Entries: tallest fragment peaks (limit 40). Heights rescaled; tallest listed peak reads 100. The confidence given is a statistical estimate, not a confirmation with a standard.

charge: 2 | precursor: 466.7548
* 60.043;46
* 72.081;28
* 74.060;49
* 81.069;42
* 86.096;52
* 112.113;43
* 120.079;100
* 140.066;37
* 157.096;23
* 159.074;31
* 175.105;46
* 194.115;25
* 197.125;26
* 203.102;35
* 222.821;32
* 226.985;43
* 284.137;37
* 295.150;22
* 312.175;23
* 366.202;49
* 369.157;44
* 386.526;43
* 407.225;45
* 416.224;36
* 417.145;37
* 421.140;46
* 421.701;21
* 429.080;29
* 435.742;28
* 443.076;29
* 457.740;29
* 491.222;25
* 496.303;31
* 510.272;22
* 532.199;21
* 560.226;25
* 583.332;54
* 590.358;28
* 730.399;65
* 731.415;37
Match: TTFSIAHR
Estimated confidence: very likely, 90%
PTMs: none
Mass error: +8.0 ppm
Share of listed intensity explained: 43%
Cleavages seen: 5 of 7
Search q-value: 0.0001
Protein match: ABC transporter ATP-binding protein (mdlB, I3R1V2)
Species: Haloferax mediterranei
Precursor neutral mass: 931.495 Da
Fragment assignments:
Imm-F	120.079
y6	730.399
y5	583.332
Imm-L/I	86.096
a1	74.060
a2	175.105
Imm-S	60.043
y7-H2O++	407.225
y7++	416.224
b2	203.102
y4	496.303
precursor-H2O++	457.740
y2	312.175
y2-NH3	295.150

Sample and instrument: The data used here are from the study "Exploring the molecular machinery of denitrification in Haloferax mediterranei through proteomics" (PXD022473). The sample under study is from Haloferax mediterranei ATCC 33500. The digesting enzyme was trypsin. Acquired with CID fragmentation.